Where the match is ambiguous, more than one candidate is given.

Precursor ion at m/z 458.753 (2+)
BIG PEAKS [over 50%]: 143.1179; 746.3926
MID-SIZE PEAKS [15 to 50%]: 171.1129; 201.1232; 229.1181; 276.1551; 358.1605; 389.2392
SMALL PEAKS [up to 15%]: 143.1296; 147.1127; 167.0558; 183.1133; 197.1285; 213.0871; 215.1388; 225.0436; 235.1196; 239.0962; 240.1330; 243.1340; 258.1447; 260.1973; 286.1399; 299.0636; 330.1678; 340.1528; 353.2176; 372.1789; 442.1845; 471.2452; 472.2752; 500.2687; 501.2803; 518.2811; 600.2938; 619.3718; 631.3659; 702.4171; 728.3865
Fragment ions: 147.1127 (y1 +K); 276.1551 (y2 +E); 389.2392 (y3 +L); 518.2811 (y4 +E); 631.3659 (y5 +L); 746.3926 (y6 +D); 171.1129 (b2 +GI); 286.1399 (b3 +D); 500.2687 (y4-H2O); 728.3865 (y6-H2O); 143.1179 (a2); 258.1447 (a3); 201.1232 (internal ID-CO); 215.1388 (internal LE-CO); 229.1181 (internal ID); 243.1340 (internal LE); 340.1528 (internal DLE-H2O); 358.1605 (internal DLE); 372.1789 (internal ELE); 471.2452 (internal IDLE)
Possible peptides: {"GIDLELEK": 0.99}
Chemical formula: C40H69N9O15
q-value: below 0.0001
Stretches of unproven order: G1-I2

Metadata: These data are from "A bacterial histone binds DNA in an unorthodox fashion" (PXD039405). Cleavage enzyme: trypsin. Acquired with HCD fragmentation.